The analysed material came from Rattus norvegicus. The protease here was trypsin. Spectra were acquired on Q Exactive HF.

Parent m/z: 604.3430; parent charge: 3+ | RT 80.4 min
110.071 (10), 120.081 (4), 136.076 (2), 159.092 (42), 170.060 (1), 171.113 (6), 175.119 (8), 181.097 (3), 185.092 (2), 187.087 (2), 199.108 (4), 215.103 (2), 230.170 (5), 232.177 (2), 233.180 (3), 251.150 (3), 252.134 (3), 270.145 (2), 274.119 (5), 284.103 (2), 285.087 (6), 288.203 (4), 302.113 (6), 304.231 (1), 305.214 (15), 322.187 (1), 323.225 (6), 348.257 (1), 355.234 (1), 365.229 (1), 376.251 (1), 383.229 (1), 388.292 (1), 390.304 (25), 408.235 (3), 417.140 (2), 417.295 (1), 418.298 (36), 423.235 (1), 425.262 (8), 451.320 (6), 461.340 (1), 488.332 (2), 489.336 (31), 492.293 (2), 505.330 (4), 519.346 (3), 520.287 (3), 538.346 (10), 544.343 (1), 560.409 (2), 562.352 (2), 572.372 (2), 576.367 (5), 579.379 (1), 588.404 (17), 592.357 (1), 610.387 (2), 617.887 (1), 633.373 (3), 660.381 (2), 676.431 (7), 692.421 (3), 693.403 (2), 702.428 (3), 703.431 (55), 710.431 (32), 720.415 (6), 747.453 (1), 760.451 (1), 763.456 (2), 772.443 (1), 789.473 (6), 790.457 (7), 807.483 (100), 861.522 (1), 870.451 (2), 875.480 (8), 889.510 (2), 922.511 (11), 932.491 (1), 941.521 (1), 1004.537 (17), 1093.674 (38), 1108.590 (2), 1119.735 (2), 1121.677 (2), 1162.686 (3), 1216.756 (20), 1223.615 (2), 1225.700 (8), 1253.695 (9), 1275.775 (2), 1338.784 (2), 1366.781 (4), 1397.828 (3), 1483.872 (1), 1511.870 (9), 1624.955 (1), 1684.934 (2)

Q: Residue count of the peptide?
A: 13 residues long.

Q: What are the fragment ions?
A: 175.119 is y1, 288.203 is y2, 425.262 is y3, 538.346 is y4, 710.431 is y6, 807.483 is y7, 922.511 is y8, 1108.590 is y9, 1223.615 is y10, 418.298 is b1, 489.336 is b2, 588.404 is b3, 703.431 is b4, 889.510 is b5, 1004.537 is b6, 408.235 is y3-17, 592.357 is y5-17, 692.421 is y6-18, 693.403 is y6-17, 789.473 is y7-18, 790.457 is y7-17, 390.304 is a1, 461.340 is a2, 560.409 is a3, 171.113 is int AV, 181.097 is int PT-18, 199.108 is int PT, 215.103 is int VD, 251.150 is int LH, 252.134 is int PTA-18, 270.145 is int PTA, 274.119 is int DW-28, 302.113 is int DW, 322.187 is int ALH, 383.229 is int PTAL, 417.140 is int DWD, 423.235 is int TALH, 520.287 is int PTALH, 633.373 is int PTALHL, 110.071 is H immonium, 159.092 is W immonium, 305.214 is cleaved tag

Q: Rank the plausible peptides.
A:
* (tmtpro)-IAVDWDPTALHLR [very high, 99%]

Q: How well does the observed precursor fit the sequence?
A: Calculated m/z: 604.3427; error: +0.5 ppm.

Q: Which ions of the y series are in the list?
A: y1, y2, y3, y4, y6, y7, y8, y9 and y10.

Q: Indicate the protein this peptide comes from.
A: ubiquitinyl hydrolase 1 (Usp32, A0ABK0LXJ2), residues 1266 to 1278 (other genes whose proteins hold it: 1).

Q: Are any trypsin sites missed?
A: No missed cleavages.